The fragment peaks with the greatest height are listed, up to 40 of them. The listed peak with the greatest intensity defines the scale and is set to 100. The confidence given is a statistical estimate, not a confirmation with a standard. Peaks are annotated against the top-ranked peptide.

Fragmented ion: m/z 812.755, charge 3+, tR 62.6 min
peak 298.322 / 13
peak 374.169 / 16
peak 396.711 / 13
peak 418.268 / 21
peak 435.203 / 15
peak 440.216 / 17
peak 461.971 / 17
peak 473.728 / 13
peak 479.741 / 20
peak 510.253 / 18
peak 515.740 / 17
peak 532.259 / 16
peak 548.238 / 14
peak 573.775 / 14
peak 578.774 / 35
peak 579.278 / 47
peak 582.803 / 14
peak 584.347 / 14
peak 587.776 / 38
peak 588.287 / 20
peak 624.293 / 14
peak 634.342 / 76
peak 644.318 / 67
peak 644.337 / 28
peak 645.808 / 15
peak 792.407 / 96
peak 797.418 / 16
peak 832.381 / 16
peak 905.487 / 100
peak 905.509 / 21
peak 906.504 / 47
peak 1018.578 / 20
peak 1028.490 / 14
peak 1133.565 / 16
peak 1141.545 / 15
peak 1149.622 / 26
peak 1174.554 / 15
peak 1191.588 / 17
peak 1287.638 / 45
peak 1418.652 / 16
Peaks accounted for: 396.711 = y(8)^2 | 418.268 = y(4) | 578.774 = b(9)-H2O^2 | 579.278 = b(9)-NH3^2 | 587.776 = b(9)^2 | 634.342 = y(6) | 644.318 = b(10)^2 | 792.407 = y(8) | 905.487 = y(9) | 1018.578 = y(10) | 1028.490 = b(8)-H2O | 1133.565 = y(20)^2 | 1149.622 = y(11) | 1174.554 = b(9) | 1287.638 = b(10) | 1418.652 = b(11)
Possible identities:
1. [Carbamidomethyl]-IFYHPETTQLMILSASEATVK - 0.20
2. IFYH[Carbamidomethyl]PETTQLMILSASEATVK - 0.10
3. something else - 0.70
Measured neutral mass: 2435.243 Da

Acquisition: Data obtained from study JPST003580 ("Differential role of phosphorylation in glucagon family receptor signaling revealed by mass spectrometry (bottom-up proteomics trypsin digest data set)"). The biological source of the sample is Homo sapiens. Recorded for this sample: strain: FreeStyle 293-F; material: cells; treatment: biotinylated GCGR antagonist; dose: 1 µM; time: 10 min. For digestion, trypsin was used.